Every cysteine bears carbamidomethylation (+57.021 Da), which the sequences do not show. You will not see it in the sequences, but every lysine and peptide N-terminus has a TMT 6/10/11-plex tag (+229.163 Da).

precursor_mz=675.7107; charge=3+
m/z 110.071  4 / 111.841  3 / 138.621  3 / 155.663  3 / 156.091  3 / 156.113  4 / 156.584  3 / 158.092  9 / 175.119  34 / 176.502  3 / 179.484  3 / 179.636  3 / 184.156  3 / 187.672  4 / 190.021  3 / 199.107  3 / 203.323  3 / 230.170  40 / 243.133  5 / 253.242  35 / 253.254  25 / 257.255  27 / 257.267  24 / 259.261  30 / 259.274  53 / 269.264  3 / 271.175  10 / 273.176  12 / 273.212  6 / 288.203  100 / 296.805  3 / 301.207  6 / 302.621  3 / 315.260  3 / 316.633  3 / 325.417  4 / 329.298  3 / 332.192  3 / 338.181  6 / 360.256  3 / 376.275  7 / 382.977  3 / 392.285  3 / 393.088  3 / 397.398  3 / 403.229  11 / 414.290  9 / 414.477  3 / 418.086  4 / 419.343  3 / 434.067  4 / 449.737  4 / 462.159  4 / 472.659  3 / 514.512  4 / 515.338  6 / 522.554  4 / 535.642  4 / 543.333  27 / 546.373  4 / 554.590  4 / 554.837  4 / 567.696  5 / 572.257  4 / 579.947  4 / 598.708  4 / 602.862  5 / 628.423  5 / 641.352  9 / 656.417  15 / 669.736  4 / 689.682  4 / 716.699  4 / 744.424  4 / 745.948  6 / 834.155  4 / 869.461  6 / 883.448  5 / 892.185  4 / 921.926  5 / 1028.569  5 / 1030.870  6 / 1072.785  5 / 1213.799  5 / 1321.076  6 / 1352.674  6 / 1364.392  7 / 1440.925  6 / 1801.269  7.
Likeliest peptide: ALEIPERQDLIDDLR
Match confidence: 99%
PTMs: only the fixed ones
Chemical formula: C85[13C]4H150N23[15N]O29
Calculated mass: 2024.1105 Da
Share of listed intensity explained: 39%
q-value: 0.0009
Order not shown by the fragments: P5-D9, L10-D12
Explained peaks:
y1-17: 158.092
y1: 175.119
whole tag: 230.170
y2-17: 271.175
a1: 273.212
y2: 288.203
b1: 301.207
y3: 403.229
b2: 414.290
a3: 515.338
b3: 543.333
a4: 628.423
b9(2+): 641.352
b4: 656.417
y6: 744.424
b13(2+): 869.461
y11-17: 1352.674

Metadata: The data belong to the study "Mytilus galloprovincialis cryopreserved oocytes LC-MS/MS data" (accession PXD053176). Biological source: Mytilus galloprovincialis. Experimental condition: material: oocytes; multiplexed conditions: seawater control, DMSO 1.5 M, ethylene glycol 1.5 M, each cryoprotectant with flash freezing or monitored slow freezing; fraction: 3. Enzymatic digestion was performed using trypsin. Instrument = LTQ Orbitrap Elite.